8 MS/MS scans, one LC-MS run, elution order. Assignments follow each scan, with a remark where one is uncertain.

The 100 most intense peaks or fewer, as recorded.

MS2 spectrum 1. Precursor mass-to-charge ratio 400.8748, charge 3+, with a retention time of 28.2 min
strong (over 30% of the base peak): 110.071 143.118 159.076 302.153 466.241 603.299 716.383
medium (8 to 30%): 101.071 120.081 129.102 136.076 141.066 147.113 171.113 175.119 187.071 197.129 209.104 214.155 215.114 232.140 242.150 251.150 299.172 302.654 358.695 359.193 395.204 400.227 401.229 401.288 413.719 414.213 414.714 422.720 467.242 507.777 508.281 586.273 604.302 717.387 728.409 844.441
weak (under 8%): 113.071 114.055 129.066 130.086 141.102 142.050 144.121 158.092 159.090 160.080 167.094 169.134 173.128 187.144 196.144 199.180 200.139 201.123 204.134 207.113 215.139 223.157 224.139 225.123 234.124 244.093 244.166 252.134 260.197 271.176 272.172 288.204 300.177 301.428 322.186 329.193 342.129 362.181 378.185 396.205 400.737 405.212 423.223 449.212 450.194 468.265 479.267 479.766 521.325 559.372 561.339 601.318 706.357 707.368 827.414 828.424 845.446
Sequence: no confident match

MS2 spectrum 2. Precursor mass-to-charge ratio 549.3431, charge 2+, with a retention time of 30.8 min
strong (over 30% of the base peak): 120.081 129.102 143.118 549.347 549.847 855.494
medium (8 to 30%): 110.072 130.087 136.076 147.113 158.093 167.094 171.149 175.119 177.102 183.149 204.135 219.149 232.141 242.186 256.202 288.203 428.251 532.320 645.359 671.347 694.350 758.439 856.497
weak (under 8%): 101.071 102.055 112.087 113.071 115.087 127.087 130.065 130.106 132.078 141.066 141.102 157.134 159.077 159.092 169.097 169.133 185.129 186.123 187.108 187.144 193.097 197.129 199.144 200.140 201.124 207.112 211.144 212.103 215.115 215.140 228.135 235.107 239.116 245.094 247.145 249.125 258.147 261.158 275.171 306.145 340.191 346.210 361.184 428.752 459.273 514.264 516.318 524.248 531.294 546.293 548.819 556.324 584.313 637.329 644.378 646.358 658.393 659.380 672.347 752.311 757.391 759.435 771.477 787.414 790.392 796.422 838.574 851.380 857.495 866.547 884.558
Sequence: (+57.02)-RIILLAEGR
P(correct): 35%
Fragment assignments:
175.12  y1 +R
232.14  y2 +G
361.18  y3 +E
658.39  y6 +LLA
771.48  y7 +I
884.56  y8 +I
866.55  b7
158.09  y1-NH3
215.12  y2-NH3
549.35  p++
102.06  imm E
112.09  imm R-NH3
549.85  p++ iso1

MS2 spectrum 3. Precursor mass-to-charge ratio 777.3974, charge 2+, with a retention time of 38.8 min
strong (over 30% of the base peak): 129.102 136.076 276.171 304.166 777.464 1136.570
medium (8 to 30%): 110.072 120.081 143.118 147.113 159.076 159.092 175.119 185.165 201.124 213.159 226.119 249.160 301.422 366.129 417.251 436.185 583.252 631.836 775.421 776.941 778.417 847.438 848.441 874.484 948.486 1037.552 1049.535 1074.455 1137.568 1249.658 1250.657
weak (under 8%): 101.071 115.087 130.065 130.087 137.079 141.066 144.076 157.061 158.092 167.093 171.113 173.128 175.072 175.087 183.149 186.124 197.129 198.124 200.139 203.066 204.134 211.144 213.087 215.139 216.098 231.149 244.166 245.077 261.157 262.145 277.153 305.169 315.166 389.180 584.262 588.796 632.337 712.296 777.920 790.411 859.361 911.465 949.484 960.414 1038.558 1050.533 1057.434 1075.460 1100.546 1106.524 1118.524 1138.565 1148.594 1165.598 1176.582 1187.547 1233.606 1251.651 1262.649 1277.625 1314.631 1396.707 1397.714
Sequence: AGYPQYVSEILE(+57.02)K
P(correct): 70%
Fragment assignments:
147.11  y1 +K
775.42  y6
874.48  y7 +V
1037.55  y8 +Y
1165.60  y9 +Q
1262.65  y10 +P
631.84  y10++
389.18  b4
129.10  y1-H2O
130.09  y1-NH3
315.17  y2-H2O
1148.59  y9-NH3
101.07  a2
136.08  imm Y
137.08  imm Y iso1
632.34  y10++ iso1
1038.56  y8 iso1

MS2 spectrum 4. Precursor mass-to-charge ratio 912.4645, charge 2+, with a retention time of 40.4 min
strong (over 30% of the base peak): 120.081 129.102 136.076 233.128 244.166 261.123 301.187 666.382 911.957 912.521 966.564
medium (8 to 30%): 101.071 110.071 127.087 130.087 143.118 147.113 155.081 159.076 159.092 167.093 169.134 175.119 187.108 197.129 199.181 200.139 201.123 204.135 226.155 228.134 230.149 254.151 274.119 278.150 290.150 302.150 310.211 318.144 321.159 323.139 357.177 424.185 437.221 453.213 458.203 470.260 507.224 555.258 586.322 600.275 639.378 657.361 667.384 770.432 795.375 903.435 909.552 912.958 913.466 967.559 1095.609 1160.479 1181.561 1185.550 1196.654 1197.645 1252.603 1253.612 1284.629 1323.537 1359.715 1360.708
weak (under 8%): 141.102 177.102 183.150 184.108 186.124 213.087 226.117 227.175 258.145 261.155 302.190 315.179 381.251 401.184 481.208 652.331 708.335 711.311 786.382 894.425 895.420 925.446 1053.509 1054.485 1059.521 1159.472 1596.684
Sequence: FGPYYTEPVIAGLD(+57.02)PK
P(correct): 70%
Fragment assignments:
147.11  y1 +K
244.17  y2 +P
586.32  y5 +GLD(+57.02)
657.36  y6 +A
770.43  y7 +I
966.56  y9 +PV
1095.61  y10 +E
1196.65  y11 +T
1359.72  y12 +Y
302.15  b3 +FGP
1054.49  b9
129.10  y1-H2O
130.09  y1-NH3
226.16  y2-H2O
711.31  b6-H2O
177.10  a2
310.21  int. PVI
318.14  int. GPY
381.25  int. PVIA
424.19  int. PYY
481.21  int. GPYY
120.08  imm F
136.08  imm Y
967.56  y9 iso1
1360.71  y12 iso1

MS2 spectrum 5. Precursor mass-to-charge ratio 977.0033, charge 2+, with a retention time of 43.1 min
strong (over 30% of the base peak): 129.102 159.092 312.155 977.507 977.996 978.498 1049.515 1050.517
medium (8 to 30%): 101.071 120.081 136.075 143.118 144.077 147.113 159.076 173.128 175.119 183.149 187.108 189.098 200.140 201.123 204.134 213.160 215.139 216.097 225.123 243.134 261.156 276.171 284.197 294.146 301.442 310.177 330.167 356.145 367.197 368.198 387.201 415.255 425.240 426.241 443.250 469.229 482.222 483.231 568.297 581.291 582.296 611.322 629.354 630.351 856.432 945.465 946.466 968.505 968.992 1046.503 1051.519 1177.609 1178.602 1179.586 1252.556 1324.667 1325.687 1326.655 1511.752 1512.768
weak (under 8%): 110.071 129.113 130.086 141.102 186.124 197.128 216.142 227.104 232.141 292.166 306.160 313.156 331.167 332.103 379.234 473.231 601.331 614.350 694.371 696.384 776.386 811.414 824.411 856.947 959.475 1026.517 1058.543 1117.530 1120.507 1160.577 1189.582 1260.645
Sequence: EISLWFKPEELVD(+57.02)YK
P(correct): 70%
Fragment assignments:
147.11  y1 +K
310.18  y2 +Y
482.22  y3 +D(+57.02)
581.29  y4 +V
694.37  y5 +L
1049.52  y8 +PEE
1177.61  y9 +K
1324.67  y10 +F
243.13  b2 +EI
330.17  b3 +S
443.25  b4 +L
776.39  b6 +WF
129.10  y1-H2O
130.09  y1-NH3
292.17  y2-H2O
1160.58  y9-NH3
225.12  b2-H2O
312.16  b3-H2O
425.24  b4-H2O
611.32  b5-H2O
215.14  a2
415.26  a4
968.51  p-NH3++
356.15  int. PEE
387.20  int. SLW
469.23  int. PEEL
568.30  int. PEELV
120.08  imm F
136.08  imm Y
159.09  imm W
216.14  a2 iso1
313.16  b3-H2O iso1
331.17  b3 iso1
426.24  b4-H2O iso1
582.30  y4 iso1
1050.52  y8 iso1
1051.52  y8 iso2
1178.60  y9 iso1

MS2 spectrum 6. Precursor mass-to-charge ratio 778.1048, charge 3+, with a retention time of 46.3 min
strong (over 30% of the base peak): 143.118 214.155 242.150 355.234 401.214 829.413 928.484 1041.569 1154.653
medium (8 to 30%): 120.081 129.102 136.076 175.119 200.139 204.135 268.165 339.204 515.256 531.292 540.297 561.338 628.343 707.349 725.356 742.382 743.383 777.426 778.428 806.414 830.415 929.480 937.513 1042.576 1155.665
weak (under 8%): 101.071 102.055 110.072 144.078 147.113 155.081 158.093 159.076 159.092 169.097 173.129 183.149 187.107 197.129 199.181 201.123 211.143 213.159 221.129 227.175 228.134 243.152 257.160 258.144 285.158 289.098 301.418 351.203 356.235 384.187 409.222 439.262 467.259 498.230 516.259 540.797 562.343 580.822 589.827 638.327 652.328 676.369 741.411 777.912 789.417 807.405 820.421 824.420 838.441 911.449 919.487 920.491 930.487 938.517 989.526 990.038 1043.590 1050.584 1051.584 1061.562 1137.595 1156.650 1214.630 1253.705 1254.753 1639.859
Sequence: (+57.02)-IALPGLAGAGNSVLLVSNLNPER
P(correct): 65%
Fragment assignments:
175.12  y1 +R
401.21  y3 +PE
515.26  y4 +N
628.34  y5 +L
742.38  y6 +N
829.41  y7 +S
928.48  y8 +V
1041.57  y9 +L
1154.65  y10 +L
1253.71  y11 +V
1639.86  y16
989.53  y20++
242.15  b2 +(+57.02)-IA
355.23  b3 +L
158.09  y1-NH3
384.19  y3-NH3
498.23  y4-NH3
725.36  y6-NH3
911.45  y8-NH3
1061.56  b12-H2O
143.12  a1
214.16  a2
155.08  int. PG
169.10  int. SV-H2O
183.15  int. LP-CO
187.11  int. SV
199.18  int. LL-CO
200.14  int. NL-CO
211.14  int. LP
213.16  int. VL
227.18  int. LL
228.13  int. NL
268.17  int. LPG
339.20  int. ALPG
467.26  int. PGLAGA
102.06  imm E
243.15  b2 iso1
356.24  b3 iso1
516.26  y4 iso1
743.38  y6 iso1
830.42  y7 iso1
929.48  y8 iso1
930.49  y8 iso2
1042.58  y9 iso1
1155.67  y10 iso1

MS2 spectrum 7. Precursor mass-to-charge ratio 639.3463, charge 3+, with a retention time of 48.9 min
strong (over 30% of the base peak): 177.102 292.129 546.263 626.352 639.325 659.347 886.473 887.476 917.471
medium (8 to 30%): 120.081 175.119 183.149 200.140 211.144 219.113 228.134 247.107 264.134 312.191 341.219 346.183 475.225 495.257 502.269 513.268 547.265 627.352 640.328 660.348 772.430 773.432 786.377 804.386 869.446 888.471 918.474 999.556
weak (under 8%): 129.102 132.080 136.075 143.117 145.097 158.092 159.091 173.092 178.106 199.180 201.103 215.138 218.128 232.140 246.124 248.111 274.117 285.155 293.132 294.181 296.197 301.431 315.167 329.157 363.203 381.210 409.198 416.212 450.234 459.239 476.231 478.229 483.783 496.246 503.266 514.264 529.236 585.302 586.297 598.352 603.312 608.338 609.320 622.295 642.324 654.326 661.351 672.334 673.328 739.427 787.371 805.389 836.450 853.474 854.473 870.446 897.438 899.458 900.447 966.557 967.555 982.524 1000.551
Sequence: (+57.02)-FSPLTSNLINLLAENGR
P(correct): 70%
Fragment assignments:
175.12  y1 +R
232.14  y2 +G
346.18  y3 +N
475.23  y4 +E
546.26  y5 +A
659.35  y6 +L
772.43  y7 +L
886.47  y8 +N
999.56  y9 +I
292.13  b2 +(+57.02)-FS
502.27  b4 +PL
603.31  b5 +T
804.39  b7 +SN
917.47  b8 +L
158.09  y1-NH3
329.16  y3-NH3
529.24  y5-NH3
642.32  y6-NH3
869.45  y8-NH3
982.52  y9-NH3
274.12  b2-H2O
585.30  b5-H2O
672.33  b6-H2O
786.38  b7-H2O
899.46  b8-H2O
900.45  b8-NH3
177.10  a1
264.13  a2
183.15  int. PL-CO
200.14  int. NL-CO
211.14  int. PL
215.14  int. LT
228.13  int. NL
294.18  int. PLT-H2O
312.19  int. PLT
315.17  int. SNL
341.22  int. NLI
416.21  int. LTSN
513.27  int. PLTSN
626.35  int. PLTSNL
120.08  imm F
178.11  a1 iso1
293.13  b2 iso1
476.23  y4 iso1
547.27  y5 iso1
627.35  int. PLTSNL iso1
660.35  y6 iso1
661.35  y6 iso2
773.43  y7 iso1
805.39  b7 iso1
870.45  y8-NH3 iso1
887.48  y8 iso1
918.47  b8 iso1
1000.55  y9 iso1

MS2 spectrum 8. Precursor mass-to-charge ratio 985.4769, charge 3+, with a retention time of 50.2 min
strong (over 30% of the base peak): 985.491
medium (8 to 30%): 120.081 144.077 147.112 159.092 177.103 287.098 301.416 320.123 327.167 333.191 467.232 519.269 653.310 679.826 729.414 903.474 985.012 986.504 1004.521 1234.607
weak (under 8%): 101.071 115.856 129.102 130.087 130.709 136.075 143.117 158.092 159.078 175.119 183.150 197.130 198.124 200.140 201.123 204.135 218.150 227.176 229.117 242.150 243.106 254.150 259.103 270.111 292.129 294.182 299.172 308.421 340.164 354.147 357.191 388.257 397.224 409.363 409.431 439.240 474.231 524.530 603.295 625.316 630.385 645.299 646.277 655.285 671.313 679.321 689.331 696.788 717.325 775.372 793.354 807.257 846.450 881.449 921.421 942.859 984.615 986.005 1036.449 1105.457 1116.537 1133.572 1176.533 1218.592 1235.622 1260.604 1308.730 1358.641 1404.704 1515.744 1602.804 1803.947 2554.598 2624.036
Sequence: (+57.02)-FDPTQFQDC(+57.02)IIQGLTETGTDLEAVAK
P(correct): 45%
Alternative assignments: FD(+57.02)PTQFQDC(+57.02)IIQGLTETGTDLEAVAK - 25%
Too few site-determining ions to place the modification firmly.
Fragment assignments (first sequence):
147.11  y1 +K
218.15  y2 +A
388.26  y4 +AV
630.39  y6 +LE
846.45  y8 +TD
903.47  y9 +G
1004.52  y10 +T
1133.57  y11 +E
1234.61  y12 +T
1404.70  y14 +GL
320.12  b2 +(+57.02)-FD
646.28  b5 +PTQ
793.35  b6 +F
921.42  b7 +Q
1036.45  b8 +D
129.10  y1-H2O
130.09  y1-NH3
200.14  y2-H2O
201.12  y2-NH3
1116.54  y11-NH3
1515.74  y15-NH3
1260.60  y23-H2O++
177.10  a1
292.13  a2
242.15  int. AVA
299.17  int. IQG
327.17  int. PTQ
474.23  int. PTQF
101.07  imm Q
120.08  imm F

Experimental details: Sample organism: Equus caballus. Embryo samples concentrated on 10K Amicon filters, short SDS-PAGE, in-gel reduction, alkylation, LysC and trypsin digestion; nano-LC on a 50 cm C18 EasySpray column coupled to a Q Exactive HF-X, data-dependent acquisition, MaxQuant analysis. Experimental condition: material: embryo (conceptus). Enzyme used for proteolysis: trypsin. Fragmentation = HCD.